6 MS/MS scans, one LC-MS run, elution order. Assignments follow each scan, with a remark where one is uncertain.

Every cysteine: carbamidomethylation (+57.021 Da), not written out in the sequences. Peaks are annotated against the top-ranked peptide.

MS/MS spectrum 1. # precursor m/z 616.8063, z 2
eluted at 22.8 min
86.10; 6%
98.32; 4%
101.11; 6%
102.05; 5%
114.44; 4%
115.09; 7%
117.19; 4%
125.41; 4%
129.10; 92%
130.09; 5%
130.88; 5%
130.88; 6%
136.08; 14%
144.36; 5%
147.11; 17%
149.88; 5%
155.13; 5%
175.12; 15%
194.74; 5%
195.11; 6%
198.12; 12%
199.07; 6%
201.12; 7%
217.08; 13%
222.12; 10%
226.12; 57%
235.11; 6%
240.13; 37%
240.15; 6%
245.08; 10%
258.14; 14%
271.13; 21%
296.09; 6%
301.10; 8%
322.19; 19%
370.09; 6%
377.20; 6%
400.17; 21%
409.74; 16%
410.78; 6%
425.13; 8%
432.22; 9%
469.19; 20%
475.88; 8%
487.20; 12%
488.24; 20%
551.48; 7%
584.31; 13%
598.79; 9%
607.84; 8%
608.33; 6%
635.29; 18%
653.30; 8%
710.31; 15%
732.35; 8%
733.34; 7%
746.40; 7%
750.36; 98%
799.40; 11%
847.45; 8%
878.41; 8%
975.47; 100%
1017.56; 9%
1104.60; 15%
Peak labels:
* 101.11 = a_1
* 102.05 = imm E
* 175.12 = y_1
* 240.13 = b_2-H2O
* 258.14 = b_2
* 322.19 = y_2
* 488.24 = y_7++
* 635.29 = y_4-H2O
* 653.30 = y_4
* 732.35 = y_5-H2O
* 750.36 = y_5
* 878.41 = y_6
* 975.47 = y_7
Candidate: KEPQPW(+15.99)EFR
How sure: 75%

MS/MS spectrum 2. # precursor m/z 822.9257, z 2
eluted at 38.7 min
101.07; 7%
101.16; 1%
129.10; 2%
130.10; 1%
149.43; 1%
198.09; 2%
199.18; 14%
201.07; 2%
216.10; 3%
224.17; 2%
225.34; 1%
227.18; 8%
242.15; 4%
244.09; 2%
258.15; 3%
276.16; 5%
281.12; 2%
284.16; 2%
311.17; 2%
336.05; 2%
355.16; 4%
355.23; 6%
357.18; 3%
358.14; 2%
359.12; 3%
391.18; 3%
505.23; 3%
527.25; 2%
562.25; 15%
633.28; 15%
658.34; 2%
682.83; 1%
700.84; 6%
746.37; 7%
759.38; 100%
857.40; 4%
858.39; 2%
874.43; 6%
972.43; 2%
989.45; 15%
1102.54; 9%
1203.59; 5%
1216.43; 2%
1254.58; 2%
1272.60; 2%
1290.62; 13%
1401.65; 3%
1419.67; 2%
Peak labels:
* 101.07 = imm Q
* 129.10 = y_1-H2O
* 198.09 = int(QS-H2O)
* 199.18 = a_2
* 216.10 = int(QS)
* 227.18 = b_2
* 242.15 = int(LQ)
* 244.09 = int(DQ)
* 258.15 = y_2-H2O
* 276.16 = y_2
* 355.23 = b_3
* 357.18 = int(LDQ)
* 358.14 = int(AGND)
* 359.12 = int(NDE)
* 391.18 = y_3
* 505.23 = y_4
* 562.25 = y_5
* 633.28 = y_6
* 700.84 = y_13-H2O++
* 746.37 = y_7
* 857.40 = y_8-NH3
* 874.43 = y_8
* 972.43 = y_9-NH3
* 989.45 = y_9
* 1102.54 = y_10
* 1203.59 = y_11
* 1272.60 = y_12-H2O
* 1290.62 = y_12
* 1401.65 = y_13-NH3
Candidate: LLQSTLDQLAGNDEK
How sure: 99%

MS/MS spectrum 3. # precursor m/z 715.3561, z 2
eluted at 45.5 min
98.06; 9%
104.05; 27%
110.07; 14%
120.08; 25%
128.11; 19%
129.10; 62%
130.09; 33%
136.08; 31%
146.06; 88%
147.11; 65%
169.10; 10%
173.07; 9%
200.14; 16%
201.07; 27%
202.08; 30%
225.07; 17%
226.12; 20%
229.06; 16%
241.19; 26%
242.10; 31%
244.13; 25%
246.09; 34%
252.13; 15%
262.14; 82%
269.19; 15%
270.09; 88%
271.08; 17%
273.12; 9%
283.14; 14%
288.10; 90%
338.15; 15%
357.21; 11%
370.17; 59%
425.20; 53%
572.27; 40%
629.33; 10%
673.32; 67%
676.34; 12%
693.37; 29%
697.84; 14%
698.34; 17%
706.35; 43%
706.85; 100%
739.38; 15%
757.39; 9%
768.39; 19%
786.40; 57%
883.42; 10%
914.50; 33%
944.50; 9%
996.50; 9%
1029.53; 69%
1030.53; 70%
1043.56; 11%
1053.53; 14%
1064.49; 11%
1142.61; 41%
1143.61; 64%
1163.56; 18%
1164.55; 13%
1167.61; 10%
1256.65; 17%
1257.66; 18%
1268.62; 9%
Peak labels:
* 104.05 = imm M
* 120.08 = imm F
* 129.10 = y_1-H2O
* 130.09 = y_1-NH3
* 136.08 = imm Y
* 146.06 = a_1
* 147.11 = y_1
* 244.13 = y_2-H2O
* 262.14 = y_2
* 270.09 = b_2-H2O
* 271.08 = b_2-NH3
* 288.10 = b_2
* 357.21 = int(IDK)
* 425.20 = y_3
* 572.27 = y_4
* 673.32 = y_5
* 706.35 = precursor-H2O++
* 739.38 = b_6-H2O
* 757.39 = b_6
* 768.39 = y_6-H2O
* 786.40 = y_6
* 914.50 = y_7
* 1029.53 = y_8
* 1030.53 = y_8 M+1
* 1142.61 = y_9
* 1256.65 = y_10
* 1257.66 = y_10 M+1
Candidate: (+42.01)-MNIDKLTFYDK
How sure: 75%

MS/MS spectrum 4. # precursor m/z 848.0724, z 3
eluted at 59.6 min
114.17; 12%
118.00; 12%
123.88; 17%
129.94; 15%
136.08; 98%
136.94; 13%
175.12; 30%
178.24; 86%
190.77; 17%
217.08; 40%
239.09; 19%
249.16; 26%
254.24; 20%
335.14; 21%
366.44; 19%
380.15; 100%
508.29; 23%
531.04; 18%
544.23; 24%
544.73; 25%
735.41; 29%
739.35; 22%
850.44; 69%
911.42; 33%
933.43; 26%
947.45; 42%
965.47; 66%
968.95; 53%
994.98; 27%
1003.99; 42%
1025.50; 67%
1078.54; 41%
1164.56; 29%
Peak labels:
* 136.08 = imm Y
* 175.12 = y_1
* 217.08 = b_2
* 380.15 = b_3
* 508.29 = y_4
* 735.41 = y_6
* 850.44 = y_7
* 933.43 = y_16++
* 965.47 = y_8
* 968.95 = y_17++
* 1025.50 = y_18++
* 1078.54 = y_9
Candidate: TDYLIASGLDYTILDDNIGYLR plus a calcium ion in place of two protons (+37.947 Da), site not determined
How sure: 90%

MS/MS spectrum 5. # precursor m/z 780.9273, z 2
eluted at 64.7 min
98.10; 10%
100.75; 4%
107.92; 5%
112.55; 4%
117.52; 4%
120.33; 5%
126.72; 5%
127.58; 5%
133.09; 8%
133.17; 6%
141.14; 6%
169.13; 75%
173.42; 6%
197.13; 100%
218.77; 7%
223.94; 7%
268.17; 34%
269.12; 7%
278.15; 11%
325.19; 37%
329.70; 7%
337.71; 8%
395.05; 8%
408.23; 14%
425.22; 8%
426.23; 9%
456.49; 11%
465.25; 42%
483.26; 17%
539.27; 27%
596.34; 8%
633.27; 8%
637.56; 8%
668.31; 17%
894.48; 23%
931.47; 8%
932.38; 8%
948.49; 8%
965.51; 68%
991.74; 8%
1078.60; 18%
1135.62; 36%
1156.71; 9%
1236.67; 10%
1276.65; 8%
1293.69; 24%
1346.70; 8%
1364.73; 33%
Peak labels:
* 98.10 = a_1
* 169.13 = a_2
* 197.13 = b_2
* 268.17 = b_3
* 278.15 = y_2
* 325.19 = b_4
* 408.23 = b_5-H2O
* 425.22 = y_3
* 426.23 = b_5
* 465.25 = b_6-H2O
* 483.26 = b_6
* 539.27 = y_4
* 596.34 = b_7
* 668.31 = y_5
* 894.48 = y_7
* 948.49 = y_8-NH3
* 965.51 = y_8
* 1078.60 = y_9
* 1135.62 = y_10
* 1236.67 = y_11
* 1276.65 = y_12-NH3
* 1293.69 = y_12
* 1364.73 = y_13
Candidate: (+26.02)-VAAGTGIALLENFMK
How sure: 90%

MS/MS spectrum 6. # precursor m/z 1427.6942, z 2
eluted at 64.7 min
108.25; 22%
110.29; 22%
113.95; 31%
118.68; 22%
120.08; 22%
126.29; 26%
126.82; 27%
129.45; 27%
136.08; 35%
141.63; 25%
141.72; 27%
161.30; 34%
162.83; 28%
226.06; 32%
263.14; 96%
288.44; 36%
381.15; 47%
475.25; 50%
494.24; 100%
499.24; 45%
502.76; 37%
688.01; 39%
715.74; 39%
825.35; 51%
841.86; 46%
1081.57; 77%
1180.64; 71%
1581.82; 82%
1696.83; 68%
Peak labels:
* 120.08 = imm F
* 136.08 = imm Y
* 263.14 = y_2
* 381.15 = b_4
* 475.25 = int(LPYT)
* 494.24 = b_5
* 1081.57 = b_10
* 1180.64 = b_11
* 1581.82 = b_16
Candidate: DHGALPYTIIVSATAADPAAMQYYAPF
How sure: 90%

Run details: The sample material stems from Prevotella intermedia ATCC 25611 = DSM 20706. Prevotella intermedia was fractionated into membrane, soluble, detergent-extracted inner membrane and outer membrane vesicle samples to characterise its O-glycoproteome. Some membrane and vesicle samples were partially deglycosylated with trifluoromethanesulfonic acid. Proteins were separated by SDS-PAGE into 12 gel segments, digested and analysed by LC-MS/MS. Recorded for this sample: strain: ATCC 25611. Proteins were subjected to digestion with trypsin. Measurements were performed with Orbitrap Fusion Lumos as the instrument.